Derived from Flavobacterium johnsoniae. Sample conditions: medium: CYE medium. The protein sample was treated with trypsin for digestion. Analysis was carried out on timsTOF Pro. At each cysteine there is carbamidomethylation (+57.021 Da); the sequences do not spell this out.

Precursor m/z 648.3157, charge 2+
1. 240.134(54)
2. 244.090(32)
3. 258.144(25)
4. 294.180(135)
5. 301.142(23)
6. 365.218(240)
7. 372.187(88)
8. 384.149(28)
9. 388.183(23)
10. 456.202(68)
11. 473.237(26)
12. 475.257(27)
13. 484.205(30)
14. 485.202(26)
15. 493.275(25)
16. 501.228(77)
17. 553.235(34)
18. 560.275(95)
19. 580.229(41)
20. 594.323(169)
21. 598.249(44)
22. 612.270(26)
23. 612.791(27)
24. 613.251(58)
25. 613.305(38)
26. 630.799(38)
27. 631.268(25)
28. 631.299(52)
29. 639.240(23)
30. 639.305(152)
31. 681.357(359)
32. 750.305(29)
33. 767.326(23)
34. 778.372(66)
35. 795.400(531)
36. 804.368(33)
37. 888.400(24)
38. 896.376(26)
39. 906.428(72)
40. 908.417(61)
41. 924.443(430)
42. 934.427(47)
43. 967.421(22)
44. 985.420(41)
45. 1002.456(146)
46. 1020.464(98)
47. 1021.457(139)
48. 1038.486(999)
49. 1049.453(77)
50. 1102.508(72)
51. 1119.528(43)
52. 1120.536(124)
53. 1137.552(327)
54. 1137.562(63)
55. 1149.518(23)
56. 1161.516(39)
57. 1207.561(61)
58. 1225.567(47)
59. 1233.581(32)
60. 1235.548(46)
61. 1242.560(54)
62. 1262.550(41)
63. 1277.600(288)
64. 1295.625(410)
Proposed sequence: ASVNENSTQAFK, probability 0.99
Calculated monoisotopic mass: 1294.6153 Da; Share of listed intensity explained: 76%; Bond coverage: 11 of 11; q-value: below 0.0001; Protein: YaiO beta-barrel domain-containing protein (Fjoh_3923, A5FCY8); Location: 152-163; Residues the ladder does not order: none
Ions assigned:
1. 240.134(54) [b3-H2O]
2. 244.090(32) [none]
3. 258.144(25) [b3]
4. 294.180(135) [y2]
5. 301.142(23) [none]
6. 365.218(240) [y3]
7. 372.187(88) [b4]
8. 384.149(28) [none]
9. 388.183(23) [internal STQA]
10. 456.202(68) [none]
11. 473.237(26) [a5]
12. 475.257(27) [none]
13. 484.205(30) [b5-NH3]
14. 485.202(26) [none]
15. 493.275(25) [y4]
16. 501.228(77) [b5]
17. 553.235(34) [none]
18. 560.275(95) [y10-H2O^2]
19. 580.229(41) [none]
20. 594.323(169) [y5]
21. 598.249(44) [b6-NH3]
22. 612.270(26) [none]
23. 612.791(27) [y11^2]
24. 613.251(58) [none]
25. 613.305(38) [none]
26. 630.799(38) [none]
27. 631.268(25) [none]
28. 631.299(52) [none]
29. 639.240(23) [none]
30. 639.305(152) [precursor-H2O^2]
31. 681.357(359) [y6]
32. 750.305(29) [none]
33. 767.326(23) [none]
34. 778.372(66) [y7-NH3]
35. 795.400(531) [y7]
36. 804.368(33) [none]
37. 888.400(24) [none]
38. 896.376(26) [none]
39. 906.428(72) [y8-H2O]
40. 908.417(61) [none]
41. 924.443(430) [y8]
42. 934.427(47) [none]
43. 967.421(22) [none]
44. 985.420(41) [b10-NH3]
45. 1002.456(146) [b10]
46. 1020.464(98) [y9-H2O]
47. 1021.457(139) [y9-NH3]
48. 1038.486(999) [y9]
49. 1049.453(77) [none]
50. 1102.508(72) [none]
51. 1119.528(43) [none]
52. 1120.536(124) [y10-NH3]
53. 1137.552(327) [y10]
54. 1137.562(63) [none]
55. 1149.518(23) [b11]
56. 1161.516(39) [none]
57. 1207.561(61) [y11-NH3]
58. 1225.567(47) [none]
59. 1233.581(32) [none]
60. 1235.548(46) [none]
61. 1242.560(54) [none]
62. 1262.550(41) [none]
63. 1277.600(288) [none]
64. 1295.625(410) [precursor]